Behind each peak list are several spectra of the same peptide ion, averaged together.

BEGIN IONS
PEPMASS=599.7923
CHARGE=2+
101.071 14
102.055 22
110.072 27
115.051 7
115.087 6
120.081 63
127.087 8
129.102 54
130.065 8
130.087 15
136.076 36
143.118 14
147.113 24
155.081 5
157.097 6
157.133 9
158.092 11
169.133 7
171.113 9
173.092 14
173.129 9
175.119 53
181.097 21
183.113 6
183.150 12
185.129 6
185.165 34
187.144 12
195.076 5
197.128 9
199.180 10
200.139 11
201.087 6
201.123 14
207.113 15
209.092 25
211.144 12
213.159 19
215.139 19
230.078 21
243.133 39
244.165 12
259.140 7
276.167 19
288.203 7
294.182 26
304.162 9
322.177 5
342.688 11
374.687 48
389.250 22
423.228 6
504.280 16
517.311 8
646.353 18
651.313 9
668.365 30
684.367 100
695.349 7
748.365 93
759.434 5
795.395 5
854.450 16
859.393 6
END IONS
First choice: Q(-17.03)PLEPM(+15.99)DITR [99%]
Mods: cyclisation to pyroglutamate on Q1 and oxidation on M6 | Share of listed intensity explained: 42% | Bonds covered: 8 of 9 | Residues the ladder does not order: Q1-P2
Assigned peaks:
* 175.119 = y1
* 276.167 = y2
* 389.250 = y3
* 504.280 = y4
* 651.313 = y5
* 748.365 = y6
* 374.687 = y6²⁺
* 209.092 = b2
* 322.177 = b3
* 158.092 = y1-NH3
* 259.140 = y2-NH3
* 684.367 = y6-CH4SO
* 342.688 = y6-CH4SO²⁺
* 859.393 = y7-H2O
* 304.162 = b3-H2O
* 181.097 = a2
* 294.182 = a3
* 102.055 = immonium E

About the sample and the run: Source species: Escherichia coli. Fragment ions were generated by HCD.